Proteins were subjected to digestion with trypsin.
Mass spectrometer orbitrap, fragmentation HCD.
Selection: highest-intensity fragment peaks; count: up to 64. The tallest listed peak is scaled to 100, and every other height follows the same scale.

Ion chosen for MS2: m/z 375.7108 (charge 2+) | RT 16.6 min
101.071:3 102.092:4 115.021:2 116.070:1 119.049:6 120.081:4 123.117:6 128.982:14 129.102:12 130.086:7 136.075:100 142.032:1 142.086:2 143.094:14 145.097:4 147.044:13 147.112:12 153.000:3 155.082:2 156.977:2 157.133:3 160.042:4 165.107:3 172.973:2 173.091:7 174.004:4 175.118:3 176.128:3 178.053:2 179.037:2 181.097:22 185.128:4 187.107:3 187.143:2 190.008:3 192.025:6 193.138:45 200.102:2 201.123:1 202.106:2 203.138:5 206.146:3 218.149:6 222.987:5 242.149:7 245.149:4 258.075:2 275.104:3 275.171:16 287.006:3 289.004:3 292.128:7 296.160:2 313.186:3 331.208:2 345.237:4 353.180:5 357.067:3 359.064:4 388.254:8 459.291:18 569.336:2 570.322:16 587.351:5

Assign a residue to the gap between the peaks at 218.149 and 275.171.
Subtraction gives 57.022, which matches the residue mass of glycine (G) (57.021).

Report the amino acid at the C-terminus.
Lysine [K].

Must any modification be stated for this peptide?
No, none to report.

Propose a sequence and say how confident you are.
{"YQALGAK": "99%"}

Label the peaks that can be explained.
- 101.071: imm(Q)
- 129.102: y1-H2O
- 130.086: y1-NH3
- 136.075: imm(Y)
- 147.112: y1
- 157.133: internal AL-CO
- 185.128: internal AL
- 200.102: internal QA
- 201.123: y2-NH3
- 218.149: y2
- 242.149: internal ALG
- 275.104: b2-NH3
- 275.171: y3
- 292.128: b2
- 313.186: internal QAL
- 388.254: y4
- 459.291: y5
- 570.322: y6-NH3
- 587.351: y6

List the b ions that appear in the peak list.
b2.

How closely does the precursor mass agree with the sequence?
The theoretical m/z is 375.7109, which gives an error of -0.2 ppm.